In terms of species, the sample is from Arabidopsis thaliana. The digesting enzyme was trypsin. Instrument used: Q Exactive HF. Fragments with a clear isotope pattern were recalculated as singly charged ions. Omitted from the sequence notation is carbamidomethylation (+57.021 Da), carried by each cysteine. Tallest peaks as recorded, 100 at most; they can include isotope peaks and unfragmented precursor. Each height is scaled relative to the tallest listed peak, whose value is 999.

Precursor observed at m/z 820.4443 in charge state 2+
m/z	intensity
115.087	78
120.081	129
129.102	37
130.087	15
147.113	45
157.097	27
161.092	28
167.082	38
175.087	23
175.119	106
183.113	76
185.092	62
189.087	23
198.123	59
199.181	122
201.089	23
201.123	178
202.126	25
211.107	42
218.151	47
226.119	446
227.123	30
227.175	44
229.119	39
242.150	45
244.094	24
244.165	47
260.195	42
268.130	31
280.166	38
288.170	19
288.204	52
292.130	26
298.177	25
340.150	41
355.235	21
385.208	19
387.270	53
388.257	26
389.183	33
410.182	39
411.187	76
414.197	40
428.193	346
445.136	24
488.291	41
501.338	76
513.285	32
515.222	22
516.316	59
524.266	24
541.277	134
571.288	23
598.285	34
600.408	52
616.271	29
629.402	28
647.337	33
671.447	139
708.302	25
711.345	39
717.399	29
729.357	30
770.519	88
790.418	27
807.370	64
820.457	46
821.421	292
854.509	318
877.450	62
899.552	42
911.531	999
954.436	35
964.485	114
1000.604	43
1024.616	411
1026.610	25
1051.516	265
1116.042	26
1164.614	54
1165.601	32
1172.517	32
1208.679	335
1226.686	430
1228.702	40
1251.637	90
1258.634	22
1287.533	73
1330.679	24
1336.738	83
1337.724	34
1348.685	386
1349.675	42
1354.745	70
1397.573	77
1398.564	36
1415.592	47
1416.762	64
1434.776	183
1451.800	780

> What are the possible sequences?
TSPQW[Oxidation]LGPQIEVIR [high]

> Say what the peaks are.
internal-SP-CO (157.097); a2 (161.092); internal-SP-H2O (167.082); y1 (175.119); internal-SP (185.092); b2 (189.087); internal-PQ-CO (198.123); internal-EV-CO (201.123); internal-EV-CO iso1 (202.126); internal-EV-H2O (211.107); internal-PQ (226.119); internal-PQ iso1 (227.123); internal-EV (229.119); internal-QI (242.150); b3-H2O (268.130); y2 (288.204); y3 (387.270); b4 (414.197); internal-PQW[Oxidation] (428.193); internal-SPQW[Oxidation] (515.222); y4 (516.316); internal-PQW[Oxidation]L (541.277); b5 (616.271); y5 (629.402); b6-H2O (711.345); y12-H2O^2 (717.399); b6 (729.357); y7 (854.509); y8 (911.531); y9 (1024.616); y10-H2O (1208.679); y10 (1226.686); y11-H2O (1336.738); y11-NH3 (1337.724); y11 (1354.745); y12-NH3 (1434.776); y12 (1451.800)

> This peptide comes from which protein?
Phenylalanine ammonia-lyase 4 (PAL4, Q9SS45), residues 346 to 359 (other genes whose proteins hold it: 9).

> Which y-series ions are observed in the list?
y1, y2, y3, y4, y5, y7, y8, y9, y10, y11 and y12.

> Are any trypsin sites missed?
The peptide contains none.